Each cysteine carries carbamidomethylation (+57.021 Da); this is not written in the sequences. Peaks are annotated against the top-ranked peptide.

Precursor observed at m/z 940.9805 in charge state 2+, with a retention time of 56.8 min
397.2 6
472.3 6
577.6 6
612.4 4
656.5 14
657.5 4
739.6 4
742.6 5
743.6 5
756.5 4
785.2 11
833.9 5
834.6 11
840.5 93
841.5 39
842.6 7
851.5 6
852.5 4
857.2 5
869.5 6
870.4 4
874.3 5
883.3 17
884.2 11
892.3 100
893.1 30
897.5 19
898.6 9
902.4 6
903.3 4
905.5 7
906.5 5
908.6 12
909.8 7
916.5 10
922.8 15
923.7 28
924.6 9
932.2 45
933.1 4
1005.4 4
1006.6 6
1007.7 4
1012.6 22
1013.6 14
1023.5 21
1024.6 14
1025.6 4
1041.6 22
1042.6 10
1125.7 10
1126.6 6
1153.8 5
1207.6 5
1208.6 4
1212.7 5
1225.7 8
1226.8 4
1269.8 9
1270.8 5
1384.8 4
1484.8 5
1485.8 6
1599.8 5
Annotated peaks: y4 (472.3); y6 (656.5); y7 (743.6); y8 (840.5); y10 (1012.6); y11 (1125.7); y12 (1212.7); y13 (1269.8); y15 (1484.8); y16 (1599.8); y17 2+ (857.2); y18 2+ (892.3); b4 (397.2); b6 (612.4); b8 (756.5); b9 (869.5); b11 (1041.6); b13 (1225.7); b8-NH3 (739.6); b9-H2O (851.5); b11-H2O (1023.5); b13-H2O (1207.6); b10-NH3 or y9-H2O (923.7); precursor-H2O 2+ (932.2); y6 13C (657.5); y8 13C (841.5); y10 13C (1013.6); b11 13C (1042.6); y11 13C (1126.6); b13 13C (1226.8); y13 13C (1270.8)
Assignment: PALDTNGSLATPSPSPEAR 0.99
Modifications: none | Formula: C79H129N23O30 | Theoretical neutral mass: 1879.9276 Da | Mass error: +10.0 ppm | Matched intensity: 65% | Order not fixed by the main ion series: T5-N6, A10-T11, P14-S15, P16-R19

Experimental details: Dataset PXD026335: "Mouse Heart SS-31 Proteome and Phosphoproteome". The specimen is from Mus musculus. Experimental condition: material: heart; extract: phosphopeptide enrichment (Fe-IMAC); method: LTQ Orbitrap Velos, CID ion trap MS/MS. The proteins had been digested by trypsin. Fragmentation = CID. Fragment m/z values are accurate only to about 0.5.